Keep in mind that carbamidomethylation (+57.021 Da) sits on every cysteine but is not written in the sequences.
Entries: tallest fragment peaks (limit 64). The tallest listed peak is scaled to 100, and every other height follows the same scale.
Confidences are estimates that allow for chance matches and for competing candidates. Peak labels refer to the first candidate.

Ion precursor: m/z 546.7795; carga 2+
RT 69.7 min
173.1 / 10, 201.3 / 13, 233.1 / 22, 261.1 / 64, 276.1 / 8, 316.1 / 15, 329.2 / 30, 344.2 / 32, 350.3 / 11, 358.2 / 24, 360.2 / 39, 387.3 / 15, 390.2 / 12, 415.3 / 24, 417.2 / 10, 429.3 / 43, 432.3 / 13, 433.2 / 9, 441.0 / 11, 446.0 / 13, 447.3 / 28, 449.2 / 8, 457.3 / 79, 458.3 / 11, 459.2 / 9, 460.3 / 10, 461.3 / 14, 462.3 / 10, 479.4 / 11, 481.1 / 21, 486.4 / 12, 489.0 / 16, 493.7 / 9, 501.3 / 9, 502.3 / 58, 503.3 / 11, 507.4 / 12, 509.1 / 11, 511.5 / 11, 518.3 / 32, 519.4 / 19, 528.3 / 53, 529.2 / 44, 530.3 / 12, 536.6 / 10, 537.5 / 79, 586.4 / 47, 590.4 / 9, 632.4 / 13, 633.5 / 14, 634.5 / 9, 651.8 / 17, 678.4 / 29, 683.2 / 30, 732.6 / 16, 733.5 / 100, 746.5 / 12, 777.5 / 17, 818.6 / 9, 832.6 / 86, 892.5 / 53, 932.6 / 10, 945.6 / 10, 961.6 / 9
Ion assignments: 233.1 -> a2, 261.1 -> b2, 329.2 -> y3, 360.2 -> b3, 537.5 -> precursor-18^2, 586.4 -> y6, 733.5 -> y7, 746.5 -> b7-18, 832.6 -> y8, 961.6 -> y9
Call: MEVFGSLGPR
Chance of being right: 99%
Elemental formula: C48H77N13O14S; Calculated mass: 1091.5434 Da; Precursor mass error: +1.0 ppm; Share of listed intensity explained: 32%; Backbone bonds with an ion: 5 of 9; Protein match: Alpha-2-macroglobulin (MXAN_2417, Q1D9N6); Residues: 1852-1861; Precursor neutral mass: 1091.544 Da

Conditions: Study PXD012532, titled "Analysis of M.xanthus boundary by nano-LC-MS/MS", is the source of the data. Sample: Myxococcus xanthus DK 1622. Sample details: strain: DK1622; material: colony cells from interaction zone; medium: CTT agar (1.5%); pairing: wild type with wild type (non-boundary); genotype: wild type. Enzyme used for proteolysis: trypsin. Spectra were recorded on LTQ Orbitrap Velos using CID fragmentation. Fragment masses are of low resolution, good to about 0.5 m/z.